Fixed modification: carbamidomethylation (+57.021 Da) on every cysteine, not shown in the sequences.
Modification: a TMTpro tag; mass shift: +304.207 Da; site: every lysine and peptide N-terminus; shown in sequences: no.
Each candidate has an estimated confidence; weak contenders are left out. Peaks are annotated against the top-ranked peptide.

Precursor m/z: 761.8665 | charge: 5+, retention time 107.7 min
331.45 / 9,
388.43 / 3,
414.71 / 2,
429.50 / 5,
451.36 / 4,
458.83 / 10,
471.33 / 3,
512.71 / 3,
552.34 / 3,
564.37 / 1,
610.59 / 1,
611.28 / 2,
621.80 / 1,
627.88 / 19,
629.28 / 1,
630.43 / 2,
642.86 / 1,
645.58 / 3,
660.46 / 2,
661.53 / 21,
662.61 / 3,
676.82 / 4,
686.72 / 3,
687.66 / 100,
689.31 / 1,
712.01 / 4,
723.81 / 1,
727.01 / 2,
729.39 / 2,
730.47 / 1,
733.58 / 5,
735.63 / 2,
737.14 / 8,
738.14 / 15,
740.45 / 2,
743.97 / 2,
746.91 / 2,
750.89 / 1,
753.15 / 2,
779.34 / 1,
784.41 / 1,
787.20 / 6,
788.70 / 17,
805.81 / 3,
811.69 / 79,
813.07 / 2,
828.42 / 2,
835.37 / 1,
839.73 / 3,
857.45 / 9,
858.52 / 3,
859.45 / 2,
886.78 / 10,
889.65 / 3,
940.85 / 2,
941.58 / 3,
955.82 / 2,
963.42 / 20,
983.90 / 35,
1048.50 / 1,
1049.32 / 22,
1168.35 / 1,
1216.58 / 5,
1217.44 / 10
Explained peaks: 451.36 y_1; 661.53 y_3; 331.45 y_3²⁺; 857.45 y_5; 429.50 y_5²⁺; 645.58 y_6²⁺; 627.88 y_11³⁺; 1216.58 y_16²⁺; 811.69 y_16³⁺; 729.39 b_4; 941.58 b_6; 687.66 b_7²⁺; 889.65 b_11²⁺; 963.42 b_12²⁺; 983.90 b_18³⁺; 1049.32 b_20³⁺; 662.61 y_3+i; 730.47 b_4+i; 858.52 y_5+i
Likeliest peptide: LPDVVLKPPPLFPDTDYKPVPLK - 99%
Modified residues: only the fixed ones
Chemical formula: C158[13C]28H298N30[15N]8O44
Precursor mass error: +0.3 ppm
Explained intensity: 69%
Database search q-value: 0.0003
Protein: DNA-directed RNA polymerase III subunit RPC7 (POLR3G, O15318)
Residues: 27-49
Observed mass: 3804.296 Da

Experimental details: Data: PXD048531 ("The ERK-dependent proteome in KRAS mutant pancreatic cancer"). Species of origin: Homo sapiens. Conditions of this sample: material: cultured cells; health: pancreatic ductal adenocarcinoma (KRAS mutant); extract: total peptides (global proteome); multiplexed conditions: SCH772984 1 uM vs vehicle (DMSO), 1 h and 24 h; fraction: 8. Protease: trypsin. Spectra from Orbitrap Fusion Lumos, fragmentation method CID. Fragment tolerance: 0.5 m/z.